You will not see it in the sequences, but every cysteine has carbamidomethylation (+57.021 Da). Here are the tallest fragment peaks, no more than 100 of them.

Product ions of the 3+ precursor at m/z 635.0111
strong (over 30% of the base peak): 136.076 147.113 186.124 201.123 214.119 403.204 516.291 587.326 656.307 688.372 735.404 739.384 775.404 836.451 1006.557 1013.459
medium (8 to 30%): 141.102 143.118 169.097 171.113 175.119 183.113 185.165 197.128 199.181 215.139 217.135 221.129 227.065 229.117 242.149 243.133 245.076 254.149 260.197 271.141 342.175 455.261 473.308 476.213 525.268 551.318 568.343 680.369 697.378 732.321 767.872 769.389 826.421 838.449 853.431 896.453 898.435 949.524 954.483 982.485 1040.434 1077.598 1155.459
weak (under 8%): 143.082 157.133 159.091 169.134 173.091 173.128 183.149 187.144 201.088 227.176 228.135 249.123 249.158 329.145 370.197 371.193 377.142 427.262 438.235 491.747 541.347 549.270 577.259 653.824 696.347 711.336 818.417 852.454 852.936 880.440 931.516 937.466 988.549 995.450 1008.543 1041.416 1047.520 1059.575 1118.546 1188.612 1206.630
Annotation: y1 (147.113) | a2 (186.124) | b2 (214.119) | internal VGA (228.135) | internal GAI (242.149) | y2 (260.197) | b3 (271.141) | internal DNV (329.145) | b4 (342.175) | internal EAGL (371.193) | internal FDN (377.142) | a5 (427.262) | b5-NH3 (438.235) | b5 (455.261) | y4 (473.308) | internal FDNV (476.213) | b6-NH3 (551.318) | b6 (568.343) | b7-NH3 (680.369) | b7 (697.378) | y6 (735.404) | b8 (826.421) | y7 (836.451) | b9-NH3 (880.440) | y8-H2O (931.516) | b10-NH3 (937.466) | y8 (949.524) | b10 (954.483) | y9-H2O (988.549) | y9 (1006.557) | y10-H2O (1059.575) | y10 (1077.598) | y11-H2O (1188.612) | y11 (1206.630)
Top candidate: NVGAILEEAGLTFDNVIK (0.99)
Calculated monoisotopic mass: 1902.0098 Da
Precursor mass error: +0.9 ppm
Explained intensity: 38%
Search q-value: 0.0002
Observed mass: 1902.011 Da

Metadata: The enzyme used for digestion was trypsin.